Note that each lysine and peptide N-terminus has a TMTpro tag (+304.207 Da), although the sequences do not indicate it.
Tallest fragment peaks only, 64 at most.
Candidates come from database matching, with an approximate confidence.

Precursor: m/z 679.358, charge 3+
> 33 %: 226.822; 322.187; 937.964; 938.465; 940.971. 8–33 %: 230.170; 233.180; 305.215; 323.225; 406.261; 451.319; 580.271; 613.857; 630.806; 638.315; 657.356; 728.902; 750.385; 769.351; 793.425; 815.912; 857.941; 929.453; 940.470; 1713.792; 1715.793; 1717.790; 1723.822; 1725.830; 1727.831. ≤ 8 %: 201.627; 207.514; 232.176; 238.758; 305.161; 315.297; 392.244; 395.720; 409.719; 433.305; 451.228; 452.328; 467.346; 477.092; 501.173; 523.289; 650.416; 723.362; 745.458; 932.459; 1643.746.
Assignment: TMGEAKTEEEFR (prob. 99%)
Modifications: only the fixed ones
Elemental formula: C75[13C]14H144N18[15N]4O29S
Matched intensity: 21%
Bond coverage: 7 of 11
Organism: Bdellovibrio bacteriovorus
Neutral mass: 2035.052 Da
Interpreted peaks:
- 322.187: y2
- 857.941: b10²⁺
- 613.857: b6²⁺
- 793.425: b9²⁺
- 728.902: b8²⁺
- 305.215: tag ion
- 580.271: y4
- 750.385: y10²⁺
- 815.912: y11²⁺
- 406.261: b1
- 657.356: y8²⁺
- 723.362: b4
- 451.228: y3
- 305.161: y2-NH3

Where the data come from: This one is from Bdellovibrio bacteriovorus HD100. The sample: strain: HD100 and K-12 MG1655; material: cell pellet; genotype: wild type; medium: Ca/HEPES buffer. The sample was digested using trypsin. The mass spectrometer used for acquisition was Orbitrap Fusion Lumos.